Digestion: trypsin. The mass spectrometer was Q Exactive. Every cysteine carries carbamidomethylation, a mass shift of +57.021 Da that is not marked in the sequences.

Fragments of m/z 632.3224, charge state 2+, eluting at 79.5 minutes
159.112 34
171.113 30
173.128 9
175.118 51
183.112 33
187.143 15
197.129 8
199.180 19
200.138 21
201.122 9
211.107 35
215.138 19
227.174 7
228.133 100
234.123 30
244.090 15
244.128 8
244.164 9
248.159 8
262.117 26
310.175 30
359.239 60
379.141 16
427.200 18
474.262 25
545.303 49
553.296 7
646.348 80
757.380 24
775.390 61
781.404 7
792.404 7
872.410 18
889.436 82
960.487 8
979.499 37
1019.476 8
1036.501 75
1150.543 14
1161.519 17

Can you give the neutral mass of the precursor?
Result 1262.630 Da; calc: (m/z − 1.00728) × 2.

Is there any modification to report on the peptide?
None.

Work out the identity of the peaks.
175.118 = y1 +R, 359.239 = y3 +AI, 474.262 = y4 +D, 545.303 = y5 +A, 646.348 = y6 +T, 775.390 = y7 +E, 889.436 = y8 +N, 1036.501 = y9 +F, 1150.543 = y10 +N, 228.133 = b2 +LN, 757.380 = y7-18, 872.410 = y8-17, 1019.476 = y9-17, 211.107 = b2-17, 200.138 = a2, 234.123 = internal NF-28, 244.090 = internal NE, 262.117 = internal NF

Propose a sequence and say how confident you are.
LNFNETADAIR [firm, 99%]

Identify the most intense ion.
m/z 228.133, ion b2, the first 2 residues (LN), charge 1+.

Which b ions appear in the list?
b2.